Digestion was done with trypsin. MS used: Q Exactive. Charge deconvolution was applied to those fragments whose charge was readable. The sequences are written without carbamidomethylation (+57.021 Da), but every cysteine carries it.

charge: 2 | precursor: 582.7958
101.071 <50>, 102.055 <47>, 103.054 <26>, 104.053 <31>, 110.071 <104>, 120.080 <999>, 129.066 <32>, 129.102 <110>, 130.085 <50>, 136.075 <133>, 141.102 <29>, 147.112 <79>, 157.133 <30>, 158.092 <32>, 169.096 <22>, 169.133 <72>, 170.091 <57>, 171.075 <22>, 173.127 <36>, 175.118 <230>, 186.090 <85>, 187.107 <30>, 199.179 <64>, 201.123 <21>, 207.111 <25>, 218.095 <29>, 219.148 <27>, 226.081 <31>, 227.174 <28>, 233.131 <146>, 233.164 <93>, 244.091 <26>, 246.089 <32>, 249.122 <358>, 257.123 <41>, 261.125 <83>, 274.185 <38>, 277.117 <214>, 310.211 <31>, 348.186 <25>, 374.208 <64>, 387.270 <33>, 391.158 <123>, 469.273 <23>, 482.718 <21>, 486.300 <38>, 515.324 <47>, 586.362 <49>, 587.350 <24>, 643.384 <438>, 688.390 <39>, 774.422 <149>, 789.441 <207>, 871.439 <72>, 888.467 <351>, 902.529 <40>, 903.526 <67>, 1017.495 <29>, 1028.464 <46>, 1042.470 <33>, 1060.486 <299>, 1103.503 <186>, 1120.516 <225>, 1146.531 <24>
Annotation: y1 +R = 175.12, y2 +V = 274.19, y3 +L = 387.27, y4 +Q = 515.32, y5 +A = 586.36, y6 +G = 643.38, y7 +M = 774.42, y8 +N = 888.47, b2 +FE = 277.12, b3 +N = 391.16, y1-NH3 = 158.09, y8-NH3 = 871.44, a2 = 249.12, internal GA = 129.07, internal NM-CO = 218.10, internal EN-H2O = 226.08, internal EN = 244.09, internal NM = 246.09, internal GAQ = 257.12, Q immonium = 101.07, E immonium = 102.06, M immonium = 104.05, F immonium = 120.08
Call: FENMGAQLVR
ID confidence: almost certain, 99%
Other candidates: none
Calculated mass: 1163.5757 Da | Mass error: +1.1 ppm | Share of listed intensity explained: 55%